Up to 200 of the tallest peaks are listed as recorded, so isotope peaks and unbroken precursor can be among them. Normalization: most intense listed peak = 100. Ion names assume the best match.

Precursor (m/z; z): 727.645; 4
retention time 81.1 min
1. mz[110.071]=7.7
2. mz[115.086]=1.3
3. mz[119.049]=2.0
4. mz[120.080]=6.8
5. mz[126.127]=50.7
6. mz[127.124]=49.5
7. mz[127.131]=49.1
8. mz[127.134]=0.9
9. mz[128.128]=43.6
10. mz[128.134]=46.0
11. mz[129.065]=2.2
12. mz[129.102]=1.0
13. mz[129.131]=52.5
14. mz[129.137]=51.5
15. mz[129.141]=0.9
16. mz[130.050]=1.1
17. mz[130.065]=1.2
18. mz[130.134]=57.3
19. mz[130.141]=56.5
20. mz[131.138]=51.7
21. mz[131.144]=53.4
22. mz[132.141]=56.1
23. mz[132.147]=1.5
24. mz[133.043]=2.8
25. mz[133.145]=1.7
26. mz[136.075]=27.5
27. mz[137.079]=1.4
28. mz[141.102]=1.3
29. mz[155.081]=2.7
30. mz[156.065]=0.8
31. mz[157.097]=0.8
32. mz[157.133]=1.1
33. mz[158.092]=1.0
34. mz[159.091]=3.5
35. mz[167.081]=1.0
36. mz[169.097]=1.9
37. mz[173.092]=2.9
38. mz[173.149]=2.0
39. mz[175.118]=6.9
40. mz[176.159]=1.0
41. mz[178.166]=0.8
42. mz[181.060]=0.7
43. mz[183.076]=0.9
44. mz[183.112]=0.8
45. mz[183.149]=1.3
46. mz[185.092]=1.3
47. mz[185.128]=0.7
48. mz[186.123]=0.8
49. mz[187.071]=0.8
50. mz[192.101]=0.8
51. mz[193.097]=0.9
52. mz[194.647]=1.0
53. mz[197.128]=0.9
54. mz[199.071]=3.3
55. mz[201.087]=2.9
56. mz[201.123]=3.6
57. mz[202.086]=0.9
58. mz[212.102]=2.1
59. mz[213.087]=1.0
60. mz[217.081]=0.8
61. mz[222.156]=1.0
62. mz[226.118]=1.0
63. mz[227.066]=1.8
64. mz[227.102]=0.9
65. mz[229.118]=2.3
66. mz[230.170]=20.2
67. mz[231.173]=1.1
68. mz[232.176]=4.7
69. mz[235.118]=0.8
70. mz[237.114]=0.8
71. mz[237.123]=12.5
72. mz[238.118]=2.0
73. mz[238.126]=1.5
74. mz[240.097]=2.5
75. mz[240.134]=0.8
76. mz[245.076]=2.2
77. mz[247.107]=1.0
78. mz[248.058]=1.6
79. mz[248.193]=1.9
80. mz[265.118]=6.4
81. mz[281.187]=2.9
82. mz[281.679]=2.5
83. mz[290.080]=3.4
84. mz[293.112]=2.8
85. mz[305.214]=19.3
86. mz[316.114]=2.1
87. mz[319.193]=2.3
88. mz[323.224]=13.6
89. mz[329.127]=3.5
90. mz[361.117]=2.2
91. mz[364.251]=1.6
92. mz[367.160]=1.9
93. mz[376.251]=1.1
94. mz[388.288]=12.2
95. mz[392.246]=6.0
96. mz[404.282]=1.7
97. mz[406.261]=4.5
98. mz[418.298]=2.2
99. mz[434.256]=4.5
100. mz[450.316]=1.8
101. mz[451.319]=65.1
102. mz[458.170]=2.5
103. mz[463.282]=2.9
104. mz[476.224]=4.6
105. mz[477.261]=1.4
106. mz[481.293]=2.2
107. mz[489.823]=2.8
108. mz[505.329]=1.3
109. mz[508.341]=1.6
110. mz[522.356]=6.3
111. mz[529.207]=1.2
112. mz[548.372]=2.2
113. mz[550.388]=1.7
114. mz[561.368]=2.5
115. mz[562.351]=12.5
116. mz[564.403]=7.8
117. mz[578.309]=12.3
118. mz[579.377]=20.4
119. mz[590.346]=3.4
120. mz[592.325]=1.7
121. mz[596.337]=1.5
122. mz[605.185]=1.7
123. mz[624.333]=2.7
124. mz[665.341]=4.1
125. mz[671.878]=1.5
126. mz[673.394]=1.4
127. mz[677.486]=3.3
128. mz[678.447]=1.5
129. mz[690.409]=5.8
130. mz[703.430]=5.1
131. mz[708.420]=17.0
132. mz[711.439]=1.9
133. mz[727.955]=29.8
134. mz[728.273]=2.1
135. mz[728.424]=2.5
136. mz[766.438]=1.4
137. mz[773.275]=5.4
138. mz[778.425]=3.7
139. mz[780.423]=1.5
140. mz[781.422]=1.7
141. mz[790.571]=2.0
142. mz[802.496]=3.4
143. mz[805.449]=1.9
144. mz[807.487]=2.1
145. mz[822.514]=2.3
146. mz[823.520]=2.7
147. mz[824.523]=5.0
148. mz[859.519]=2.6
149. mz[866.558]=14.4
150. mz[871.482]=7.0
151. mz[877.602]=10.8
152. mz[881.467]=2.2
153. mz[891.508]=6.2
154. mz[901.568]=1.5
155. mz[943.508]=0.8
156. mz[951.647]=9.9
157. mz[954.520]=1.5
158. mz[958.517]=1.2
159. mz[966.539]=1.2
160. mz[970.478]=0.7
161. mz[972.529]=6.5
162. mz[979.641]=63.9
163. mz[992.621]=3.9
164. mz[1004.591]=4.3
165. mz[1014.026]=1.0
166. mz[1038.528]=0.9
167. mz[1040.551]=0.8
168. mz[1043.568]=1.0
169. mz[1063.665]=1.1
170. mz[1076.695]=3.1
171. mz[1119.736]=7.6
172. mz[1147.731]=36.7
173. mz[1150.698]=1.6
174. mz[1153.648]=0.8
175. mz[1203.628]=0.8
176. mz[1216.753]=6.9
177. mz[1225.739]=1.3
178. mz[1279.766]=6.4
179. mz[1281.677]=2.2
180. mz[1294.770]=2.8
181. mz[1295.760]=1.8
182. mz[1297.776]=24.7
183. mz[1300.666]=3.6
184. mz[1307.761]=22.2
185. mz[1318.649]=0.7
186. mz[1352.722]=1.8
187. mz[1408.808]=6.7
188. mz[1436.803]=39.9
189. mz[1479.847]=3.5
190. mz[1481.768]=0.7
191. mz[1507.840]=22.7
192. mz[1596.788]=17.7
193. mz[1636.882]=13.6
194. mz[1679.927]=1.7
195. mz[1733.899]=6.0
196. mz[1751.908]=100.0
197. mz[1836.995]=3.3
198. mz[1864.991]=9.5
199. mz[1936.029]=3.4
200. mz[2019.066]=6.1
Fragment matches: 451.319 -> y1 +K[TMTpro] | 579.377 -> y2 +Q | 708.420 -> y3 +E | 871.482 -> y4 +Y | 972.529 -> y5 +T | 1043.568 -> y6 +A | 434.256 -> b1 +[TMTpro]-E | 866.558 -> b2 +K[TMTpro] | 979.641 -> b3 +L | 1076.695 -> b4 +P | 1147.731 -> b5 +A | 1307.761 -> b6 +C[Carbamidomethyl] | 1436.803 -> b7 +E | 1507.840 -> b8 +A | 1636.882 -> b9 +E | 1751.908 -> b10 +D | 1864.991 -> b11 +L | 1936.029 -> b12 +A | 561.368 -> y2-H2O | 562.351 -> y2-NH3 | 281.679 -> y2-NH3 2+ | 690.409 -> y3-H2O | 954.520 -> y5-H2O | 1733.899 -> b10-H2O | 2019.066 -> b13-H2O | 406.261 -> a1 | 951.647 -> a3 | 1119.736 -> a5 | 1279.766 -> a6 | 1408.808 -> a7 | 1479.847 -> a8 | 1836.995 -> a11 | 141.102 -> internal-PA-CO | 155.081 -> internal-AT-H2O | 157.133 -> internal-LA-CO | 169.097 -> internal-PA | 173.092 -> internal-AT | 183.076 -> internal-EA-H2O | 185.128 -> internal-LA | 201.087 -> internal-EA | 201.123 -> internal-DL-CO | 217.081 -> internal-ED-CO | 227.066 -> internal-ED-H2O | 229.118 -> internal-DL | 237.123 -> internal-TY-CO | 245.076 -> internal-ED | 247.107 -> internal-TY-H2O | 265.118 -> internal-TY | 290.080 -> internal-C[Carbamidomethyl]E | 293.112 -> internal-YE | 316.114 -> internal-AED | 329.127 -> internal-PAC[Carbamidomethyl] | 361.117 -> internal-AC[Carbamidomethyl]E | 458.170 -> internal-PAC[Carbamidomethyl]E | 529.207 -> internal-PAC[Carbamidomethyl]EA | 133.043 -> imm(C(cam)) | 136.075 -> imm(Y) | 305.214 -> tag ion | 126.127 -> tag reporter | 127.124 -> tag reporter | 127.131 -> tag reporter | 127.134 -> tag reporter | 128.128 -> tag reporter | 128.134 -> tag reporter | 129.131 -> tag reporter | 129.137 -> tag reporter | 129.141 -> tag reporter | 130.134 -> tag reporter | 130.141 -> tag reporter | 131.138 -> tag reporter | 131.144 -> tag reporter | 132.141 -> tag reporter | 132.147 -> tag reporter | 133.145 -> tag reporter | 137.079 -> imm(Y) isotope | 238.126 -> internal-TY-CO isotope
Best candidate: [TMTpro]-EK[TMTpro]LPAC[Carbamidomethyl]EAEDLATYEQK[TMTpro] 99%
Modified residues: a TMTpro tag on the N-terminus, a TMTpro tag on K2, carbamidomethylation on C6 and a TMTpro tag on K17 | Elemental formula: C109[13C]21H210N24[15N]6O41S | Calculated monoisotopic mass: 2906.5517 Da | Cleavages seen: 16 of 16 | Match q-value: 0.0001 | From protein: Small ribosomal subunit protein mS27 (Mrps27, Q8BK72) | Species: Mus musculus

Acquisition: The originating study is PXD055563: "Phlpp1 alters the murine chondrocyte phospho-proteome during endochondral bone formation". Sample from Mus musculus. Recorded for this sample: material: chondrocytes; extract: total protein (unenriched); fraction: 10. Protease: trypsin. The measurements were made on Orbitrap Fusion Lumos.